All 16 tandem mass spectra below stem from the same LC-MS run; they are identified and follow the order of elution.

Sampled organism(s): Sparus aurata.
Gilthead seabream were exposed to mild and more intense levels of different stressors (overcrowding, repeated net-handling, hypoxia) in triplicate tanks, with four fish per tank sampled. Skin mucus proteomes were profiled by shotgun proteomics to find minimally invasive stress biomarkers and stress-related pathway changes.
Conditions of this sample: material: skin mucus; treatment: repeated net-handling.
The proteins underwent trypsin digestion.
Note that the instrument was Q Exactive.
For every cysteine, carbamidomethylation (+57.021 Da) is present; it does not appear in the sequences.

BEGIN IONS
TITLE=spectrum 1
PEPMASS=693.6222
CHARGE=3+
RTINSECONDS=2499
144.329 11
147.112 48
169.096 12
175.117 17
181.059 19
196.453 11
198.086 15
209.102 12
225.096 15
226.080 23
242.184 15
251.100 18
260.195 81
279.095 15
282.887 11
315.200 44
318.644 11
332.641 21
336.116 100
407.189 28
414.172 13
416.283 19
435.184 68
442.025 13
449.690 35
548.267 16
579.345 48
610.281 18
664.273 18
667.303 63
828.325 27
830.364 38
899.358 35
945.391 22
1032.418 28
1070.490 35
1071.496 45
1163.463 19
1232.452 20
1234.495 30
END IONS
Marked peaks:
y1 +K	147.11
y6	610.28
y7 +G	667.30
y8 +Y	830.36
y9 +D	945.39
y10 +S	1032.42
y11 +M	1163.46
y12 +A	1234.50
b2-H2O	225.10
b2-NH3	226.08
b7-H2O	664.27
b7-H2O++	332.64
b8-NH3	828.33
b8-H2O++	414.17
b9-NH3	899.36
b9-H2O++	449.69
b12-NH3	1232.45
internal DY-CO	251.10
internal DY	279.10
internal DYG	336.12
Sequence: QNGSASHYAMSDYGGSSTMK
Estimated confidence: 90%
Matched intensity: 53%; Backbone bonds with an ion: 8 of 19; Measured neutral mass: 2077.845 Da; Order not fixed by the main ion series: Q1-Y8, G15-M19

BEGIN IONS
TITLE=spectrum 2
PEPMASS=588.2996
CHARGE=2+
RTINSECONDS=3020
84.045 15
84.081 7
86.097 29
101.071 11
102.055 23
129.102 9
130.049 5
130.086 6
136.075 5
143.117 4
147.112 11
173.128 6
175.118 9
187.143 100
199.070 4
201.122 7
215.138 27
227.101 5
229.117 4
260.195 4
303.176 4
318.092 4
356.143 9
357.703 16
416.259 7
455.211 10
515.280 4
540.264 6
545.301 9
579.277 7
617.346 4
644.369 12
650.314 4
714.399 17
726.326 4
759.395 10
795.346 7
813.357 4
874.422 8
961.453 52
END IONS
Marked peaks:
y1 +R	175.12
y2 +Q	303.18
y3 +I	416.26
y4 +E	545.30
y5 +V	644.37
y6 +D	759.40
y7 +D	874.42
y8 +S	961.45
b2 +TL	215.14
a2	187.14
internal LS-CO	173.13
internal LS	201.12
internal VE	229.12
internal SDD	318.09
imm. E-H2O	84.05
imm. L/I	86.10
imm. Q	101.07
imm. E	102.06
Sequence: TLSDDVEIQR
Estimated confidence: 99%
Matched intensity: 69%; Backbone bonds with an ion: 8 of 9; Measured neutral mass: 1174.585 Da; Order not fixed by the main ion series: T1-L2

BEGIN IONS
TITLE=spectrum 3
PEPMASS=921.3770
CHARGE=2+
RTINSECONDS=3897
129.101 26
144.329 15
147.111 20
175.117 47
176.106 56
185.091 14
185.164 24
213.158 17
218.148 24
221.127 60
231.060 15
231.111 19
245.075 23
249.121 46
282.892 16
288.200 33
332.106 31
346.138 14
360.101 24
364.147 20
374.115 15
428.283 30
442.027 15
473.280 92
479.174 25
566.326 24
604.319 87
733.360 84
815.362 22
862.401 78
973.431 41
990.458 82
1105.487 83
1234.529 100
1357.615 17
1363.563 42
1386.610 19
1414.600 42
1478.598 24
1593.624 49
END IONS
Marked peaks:
y1 +R	175.12
y2 +L	288.20
y4 +GQ	473.28
y5 +M	604.32
y6 +E	733.36
y7 +E	862.40
y8 +Q	990.46
y9 +D	1105.49
y10 +E	1234.53
y11 +E	1363.56
y12 +D	1478.60
y13 +D	1593.62
b2 +FT	249.12
b3 +D	364.15
b4 +D	479.17
y8-NH3	973.43
b2-H2O	231.11
b3-H2O	346.14
a2	221.13
internal DD	231.06
internal DE	245.08
internal TDD	332.11
internal DDE	360.10
internal DEE	374.12
Sequence: FTDDEEDQEEMGQLR
Estimated confidence: 99%
Matched intensity: 75%; Backbone bonds with an ion: 12 of 14; Measured neutral mass: 1840.739 Da; Order not fixed by the main ion series: F1-T2, G12-Q13

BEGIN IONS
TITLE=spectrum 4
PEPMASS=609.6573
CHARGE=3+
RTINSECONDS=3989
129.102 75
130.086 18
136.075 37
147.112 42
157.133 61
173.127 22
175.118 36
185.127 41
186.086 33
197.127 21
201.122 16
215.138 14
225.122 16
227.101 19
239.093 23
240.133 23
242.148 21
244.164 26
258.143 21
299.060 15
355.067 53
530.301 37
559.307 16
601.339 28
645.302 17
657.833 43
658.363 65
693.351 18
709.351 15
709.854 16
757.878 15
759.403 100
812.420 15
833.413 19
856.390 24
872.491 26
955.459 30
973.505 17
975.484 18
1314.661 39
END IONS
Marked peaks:
y1 +K	147.11
y7	812.42
y8 +Y	975.48
y11 +PEI	1314.66
y11++	657.83
y12++ +A	693.35
b2 +LA	185.13
b3 +G	242.15
y1-H2O	129.10
y1-NH3	130.09
a2	157.13
internal GSI-H2O	240.13
internal GSI	258.14
imm. Y	136.08
Sequence: LAGSIAPEIYGHEDVKK
Estimated confidence: 90%
Matched intensity: 40%; Backbone bonds with an ion: 7 of 16; Measured neutral mass: 1825.950 Da; Order not fixed by the main ion series: L1-A2, S4-I5, P7-I9, G11-K16

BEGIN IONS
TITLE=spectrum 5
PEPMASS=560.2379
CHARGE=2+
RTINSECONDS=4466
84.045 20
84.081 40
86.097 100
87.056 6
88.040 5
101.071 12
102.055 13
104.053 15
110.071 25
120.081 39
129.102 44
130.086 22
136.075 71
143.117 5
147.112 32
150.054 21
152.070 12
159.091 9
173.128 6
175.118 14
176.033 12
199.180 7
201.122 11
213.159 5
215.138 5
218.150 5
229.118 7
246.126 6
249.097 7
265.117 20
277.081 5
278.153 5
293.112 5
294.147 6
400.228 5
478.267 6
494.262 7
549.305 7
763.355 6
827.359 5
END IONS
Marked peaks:
y1 +K	147.11
y2 +M(+15.99)	294.15
y4 +SL	494.26
y7 +DM(+15.99)A	827.36
b2 +YE	293.11
y1-H2O	129.10
y1-NH3	130.09
a2	265.12
internal SL-CO	173.13
internal SL	201.12
imm. E-H2O	84.05
imm. K-NH3	84.08
imm. L/I	86.10
imm. D	88.04
imm. E	102.06
imm. M	104.05
imm. Y	136.08
Sequence: YEDM(+15.99)ASLM(+15.99)K
Estimated confidence: 99%
Matched intensity: 65%; Backbone bonds with an ion: 4 of 8; Measured neutral mass: 1118.461 Da; Order not fixed by the main ion series: Y1-E2, D3-A5, S6-L7

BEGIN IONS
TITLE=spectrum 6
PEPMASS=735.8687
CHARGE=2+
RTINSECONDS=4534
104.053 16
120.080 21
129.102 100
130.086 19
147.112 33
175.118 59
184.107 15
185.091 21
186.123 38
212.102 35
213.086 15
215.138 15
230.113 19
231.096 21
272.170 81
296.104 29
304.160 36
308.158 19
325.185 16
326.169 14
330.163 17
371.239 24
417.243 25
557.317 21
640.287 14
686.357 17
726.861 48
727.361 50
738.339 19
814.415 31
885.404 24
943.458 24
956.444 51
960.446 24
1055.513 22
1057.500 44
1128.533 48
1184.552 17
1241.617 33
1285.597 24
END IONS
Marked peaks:
y1 +R	175.12
y2 +P	272.17
y3 +V	371.24
y4 +W	557.32
y5 +E	686.36
y6 +Q	814.42
y7 +E	943.46
y8 +N	1057.50
y9 +A	1128.53
y10 +L	1241.62
b2 +QT	230.11
b2-H2O	212.10
b2-NH3	213.09
b3-H2O	325.19
b3-NH3	326.17
b6-NH3	640.29
parent-H2O++	726.86
internal TL	215.14
parent-H2O++ iso1	727.36
Sequence: QTLANEQEWVPR
Estimated confidence: 99%
Matched intensity: 51%; Backbone bonds with an ion: 10 of 11; Measured neutral mass: 1469.723 Da; Order not fixed by the main ion series: Q1-T2

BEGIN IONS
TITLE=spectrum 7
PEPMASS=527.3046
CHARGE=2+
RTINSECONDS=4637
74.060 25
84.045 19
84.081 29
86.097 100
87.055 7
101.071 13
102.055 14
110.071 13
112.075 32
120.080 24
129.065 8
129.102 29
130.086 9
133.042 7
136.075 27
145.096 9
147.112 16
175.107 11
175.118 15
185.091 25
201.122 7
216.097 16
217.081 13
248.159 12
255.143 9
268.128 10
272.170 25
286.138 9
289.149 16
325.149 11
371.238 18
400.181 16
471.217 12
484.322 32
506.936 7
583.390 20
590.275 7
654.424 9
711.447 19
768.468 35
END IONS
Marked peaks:
y1 +R	175.12
y6	654.42
b2 +SP	185.09
b4 +SQ	400.18
imm. Q-NH3	84.05
imm. L/I	86.10
imm. Q	101.07
Sequence: SPSQVGLPLR
Estimated confidence: 90%
Matched intensity: 27%; Backbone bonds with an ion: 3 of 9; Measured neutral mass: 1052.595 Da; Order not fixed by the main ion series: S1-P2, S3-Q4, V5-L9

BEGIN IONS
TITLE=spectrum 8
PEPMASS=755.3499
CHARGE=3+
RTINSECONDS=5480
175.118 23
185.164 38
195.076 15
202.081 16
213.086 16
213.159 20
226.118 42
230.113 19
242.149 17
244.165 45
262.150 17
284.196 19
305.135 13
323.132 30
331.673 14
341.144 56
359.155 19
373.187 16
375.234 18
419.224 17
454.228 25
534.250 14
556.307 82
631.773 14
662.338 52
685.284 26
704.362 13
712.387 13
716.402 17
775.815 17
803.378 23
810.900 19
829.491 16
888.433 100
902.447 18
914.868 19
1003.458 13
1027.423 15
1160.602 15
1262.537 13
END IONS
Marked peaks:
y1 +R	175.12
y5	662.34
y5++	331.67
y7 +PE	888.43
y8 +D	1003.46
b8	803.38
b9 +V	902.45
b3-H2O	305.14
Sequence: GQHPPSAQVMNNDPEPWGFR
Estimated confidence: 90%
Matched intensity: 26%; Backbone bonds with an ion: 6 of 19; Measured neutral mass: 2263.028 Da; Order not fixed by the main ion series: G1-Q8, M10-N12, P14-E15, P16-F19

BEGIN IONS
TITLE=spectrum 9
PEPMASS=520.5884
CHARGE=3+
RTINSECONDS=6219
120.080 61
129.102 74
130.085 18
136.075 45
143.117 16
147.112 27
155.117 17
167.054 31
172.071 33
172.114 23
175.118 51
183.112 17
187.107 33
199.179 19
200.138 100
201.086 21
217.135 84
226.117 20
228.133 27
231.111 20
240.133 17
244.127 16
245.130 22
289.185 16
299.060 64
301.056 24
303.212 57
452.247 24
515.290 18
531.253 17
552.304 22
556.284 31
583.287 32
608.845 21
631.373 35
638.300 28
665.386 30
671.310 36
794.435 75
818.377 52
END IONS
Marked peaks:
y1 +R	175.12
y4 +YFA	556.28
y5 +D	671.31
y6 +F	818.38
y8++ +DK	531.25
y10++ +DV	638.30
b2 +NG	172.07
imm. F	120.08
imm. Y	136.08
Sequence: NGIDVDKFDYFAR
Estimated confidence: 99%
Matched intensity: 26%; Backbone bonds with an ion: 7 of 12; Measured neutral mass: 1558.743 Da; Order not fixed by the main ion series: N1-G2, D4-V5, D6-K7, Y10-A12

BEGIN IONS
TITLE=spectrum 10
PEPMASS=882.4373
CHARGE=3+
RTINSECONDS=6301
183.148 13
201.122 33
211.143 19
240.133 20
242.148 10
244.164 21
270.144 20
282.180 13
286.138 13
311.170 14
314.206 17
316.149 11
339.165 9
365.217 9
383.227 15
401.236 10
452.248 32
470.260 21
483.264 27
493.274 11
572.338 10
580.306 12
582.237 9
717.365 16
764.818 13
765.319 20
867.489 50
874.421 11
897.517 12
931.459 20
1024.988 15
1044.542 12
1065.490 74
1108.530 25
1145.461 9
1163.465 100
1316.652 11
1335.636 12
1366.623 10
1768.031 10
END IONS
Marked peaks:
y4	493.27
y6 +SH	717.37
y8 +DV	931.46
y9 +L	1044.54
y12 +GTN	1316.65
b2 +IP	211.14
b3 +A	282.18
y2-NH3	201.12
b7-H2O	580.31
a2	183.15
internal PAA	240.13
internal PAAA	311.17
Sequence: IPAAASSPLSTSMDGTNLDVSHFQAK
Estimated confidence: 90%
Matched intensity: 25%; Backbone bonds with an ion: 7 of 25; Measured neutral mass: 2644.290 Da; Order not fixed by the main ion series: I1-P2, A4-D14, G15-N17, D19-V20, S21-H22, F23-K26

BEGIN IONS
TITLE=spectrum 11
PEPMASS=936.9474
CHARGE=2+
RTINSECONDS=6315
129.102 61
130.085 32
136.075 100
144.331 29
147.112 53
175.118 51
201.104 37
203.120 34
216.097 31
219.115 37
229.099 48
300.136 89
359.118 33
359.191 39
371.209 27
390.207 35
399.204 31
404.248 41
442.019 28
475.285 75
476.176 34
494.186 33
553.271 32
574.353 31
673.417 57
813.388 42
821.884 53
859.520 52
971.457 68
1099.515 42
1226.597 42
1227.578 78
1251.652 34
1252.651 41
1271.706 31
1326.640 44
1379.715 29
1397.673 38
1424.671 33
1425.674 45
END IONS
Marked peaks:
y1 +K	147.11
y4 +SGL	404.25
y5 +A	475.29
y6 +V	574.35
y7 +V	673.42
y9 +SV	859.52
y12 +DNY	1251.65
y13 +Q	1379.72
b5	494.19
y1-H2O	129.10
y1-NH3	130.09
b5-H2O	476.18
internal ASG	216.10
imm. Y	136.08
y12 iso1	1252.65
Sequence: SDSGFQDNYSVVVASGLK
Estimated confidence: 90%
Matched intensity: 40%; Backbone bonds with an ion: 8 of 17; Measured neutral mass: 1871.880 Da; Order not fixed by the main ion series: S1-F5, D7-Y9, S10-V11, S15-L17

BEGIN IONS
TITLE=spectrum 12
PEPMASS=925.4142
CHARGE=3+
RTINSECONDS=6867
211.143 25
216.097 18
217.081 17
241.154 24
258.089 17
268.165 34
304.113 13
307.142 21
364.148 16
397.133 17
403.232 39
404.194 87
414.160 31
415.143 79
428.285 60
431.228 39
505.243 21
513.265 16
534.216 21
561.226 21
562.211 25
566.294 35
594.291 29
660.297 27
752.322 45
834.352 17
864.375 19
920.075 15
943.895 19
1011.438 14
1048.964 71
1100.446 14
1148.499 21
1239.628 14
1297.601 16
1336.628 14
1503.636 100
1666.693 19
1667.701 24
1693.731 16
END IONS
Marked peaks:
y2 +CK	307.14
y3 +P	404.19
y4 +T	505.24
y7 +TEE	864.38
y8 +F	1011.44
y9 +H	1148.50
y12 +PEE	1503.64
y12++	752.32
y13 +Y	1666.69
y15++ +GY	943.90
y17++ +PL	1048.96
b2 +QS	216.10
b4-H2O	414.16
b4-NH3	415.14
b5-H2O	561.23
b5-NH3	562.21
b6-H2O	660.30
internal PL	211.14
internal TD	217.08
internal PC	258.09
internal PLG	268.17
internal STD	304.11
internal TDF	364.15
internal PLGY	431.23
internal PLGYY	594.29
y13 iso1	1667.70
Sequence: QSTDFVPLGYYPEEHFTEETPCK
Estimated confidence: 99%
Matched intensity: 73%; Backbone bonds with an ion: 11 of 22; Measured neutral mass: 2773.221 Da; Order not fixed by the main ion series: Q1-S2, T3-V6, P7-L8, G9-Y10, P12-E14, T17-E19, C22-K23

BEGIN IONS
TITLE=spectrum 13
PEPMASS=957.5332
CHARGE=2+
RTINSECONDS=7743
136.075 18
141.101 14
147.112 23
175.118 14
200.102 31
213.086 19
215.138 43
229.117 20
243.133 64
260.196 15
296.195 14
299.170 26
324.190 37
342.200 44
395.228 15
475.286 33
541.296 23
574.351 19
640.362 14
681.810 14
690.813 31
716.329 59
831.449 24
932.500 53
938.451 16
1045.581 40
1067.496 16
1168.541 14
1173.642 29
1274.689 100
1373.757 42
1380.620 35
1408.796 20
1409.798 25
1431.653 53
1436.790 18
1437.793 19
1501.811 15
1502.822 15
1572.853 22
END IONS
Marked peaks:
y1 +K	147.11
y2 +L	260.20
y4 +NT	475.29
y5 +V	574.35
y7 +EQ	831.45
y8 +T	932.50
y9 +L	1045.58
y10 +Q	1173.64
y11 +T	1274.69
y12 +V	1373.76
y13 +Q	1501.81
y14 +A	1572.85
b2 +EL	243.13
b3 +V	342.20
b5 +AQ	541.30
b6 +V	640.36
b3-H2O	324.19
b4-H2O	395.23
a2	215.14
internal AQ	200.10
internal VAQ	299.17
y13 iso1	1502.82
Sequence: ELVAQVTQLTEQVNTLK
Estimated confidence: 99%
Matched intensity: 63%; Backbone bonds with an ion: 13 of 16; Measured neutral mass: 1913.052 Da; Order not fixed by the main ion series: E1-L2, E11-Q12, N14-T15

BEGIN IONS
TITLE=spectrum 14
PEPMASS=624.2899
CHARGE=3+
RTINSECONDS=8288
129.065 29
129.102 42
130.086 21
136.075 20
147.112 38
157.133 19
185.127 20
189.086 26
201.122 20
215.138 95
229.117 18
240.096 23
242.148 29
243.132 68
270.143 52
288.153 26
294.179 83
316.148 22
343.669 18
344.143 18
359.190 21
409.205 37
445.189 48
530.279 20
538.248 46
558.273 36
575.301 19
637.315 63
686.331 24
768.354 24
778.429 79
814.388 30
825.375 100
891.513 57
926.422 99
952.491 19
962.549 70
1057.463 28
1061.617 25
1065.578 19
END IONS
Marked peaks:
y1 +K	147.11
y2 +F	294.18
y3 +D	409.21
y4 +E	538.25
y5 +V	637.32
y6 +M	768.35
y7 +G	825.38
y8 +T	926.42
y9 +M	1057.46
b2 +LE	243.13
b4 +SD	445.19
b5 +L	558.27
b6 +Q	686.33
b7 +Q	814.39
y1-H2O	129.10
y1-NH3	130.09
a2	215.14
a5	530.28
internal DL-CO	201.12
internal DL	229.12
internal LQ	242.15
internal SDL	316.15
internal VED	344.14
Sequence: LESDLQQMTGMVEDFK
Estimated confidence: 99%
Matched intensity: 65%; Backbone bonds with an ion: 13 of 15; Measured neutral mass: 1869.848 Da; Order not fixed by the main ion series: L1-E2, S3-D4

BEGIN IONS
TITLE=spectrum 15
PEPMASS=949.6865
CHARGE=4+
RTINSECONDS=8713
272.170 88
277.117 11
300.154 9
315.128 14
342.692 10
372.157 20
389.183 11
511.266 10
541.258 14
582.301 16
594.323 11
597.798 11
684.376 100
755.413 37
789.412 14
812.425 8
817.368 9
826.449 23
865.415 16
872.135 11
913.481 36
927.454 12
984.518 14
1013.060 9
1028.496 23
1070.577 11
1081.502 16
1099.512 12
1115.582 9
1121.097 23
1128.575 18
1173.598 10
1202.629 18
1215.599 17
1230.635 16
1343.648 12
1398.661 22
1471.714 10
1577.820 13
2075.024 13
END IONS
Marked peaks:
y6	684.38
y6++	342.69
y7 +A	755.41
y8 +A	826.45
y9 +S	913.48
y10 +A	984.52
y12 +GS	1128.58
y13 +S	1215.60
y14 +Q	1343.65
y15 +Q	1471.71
b4	511.27
b5 +A	582.30
b8 +GPE	865.42
b10 +FS	1099.51
b13 +LAD	1398.66
b10-H2O	1081.50
internal EF	277.12
internal LAD	300.15
Sequence: NPWLAGPEFSLADIACYCCVQQSGSASAAPANVQR
Estimated confidence: 90%
Matched intensity: 51%; Backbone bonds with an ion: 14 of 34; Measured neutral mass: 3794.717 Da; Order not fixed by the main ion series: N1-L4, G6-E8, F9-S10, L11-D13, I14-V20, G24-S25, P30-R35

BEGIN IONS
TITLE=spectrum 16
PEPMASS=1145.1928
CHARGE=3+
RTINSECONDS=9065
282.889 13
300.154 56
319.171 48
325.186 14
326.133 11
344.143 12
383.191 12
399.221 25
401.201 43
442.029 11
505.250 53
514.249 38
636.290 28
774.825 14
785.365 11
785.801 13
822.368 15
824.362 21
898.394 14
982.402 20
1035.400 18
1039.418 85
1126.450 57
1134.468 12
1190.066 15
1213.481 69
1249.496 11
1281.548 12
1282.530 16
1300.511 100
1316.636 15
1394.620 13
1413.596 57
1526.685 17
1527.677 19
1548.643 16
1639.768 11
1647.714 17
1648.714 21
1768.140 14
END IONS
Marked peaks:
y3 +SGR	319.17
y4 +W	505.25
y5 +M	636.29
y6 +W	822.37
y7 +C	982.40
y8 +G	1039.42
y9 +S	1126.45
y10 +S	1213.48
y11 +S	1300.51
y12 +L	1413.60
y13 +L	1526.69
y14 +L	1639.77
b3 +AVE	300.15
b4 +V	399.22
b5 +D	514.25
b8 +PSS	785.37
b15	1548.64
b16 +V	1647.71
internal EVD-H2O	326.13
internal EVD	344.14
y13 iso1	1527.68
b16 iso1	1648.71
Sequence: AVEVDPSSSCLNSSDVFLLLSSSGCWMWSGR
Estimated confidence: 99%
Matched intensity: 74%; Backbone bonds with an ion: 18 of 30; Measured neutral mass: 3432.557 Da; Order not fixed by the main ion series: A1-E3, P6-S8, S9-D15, S29-R31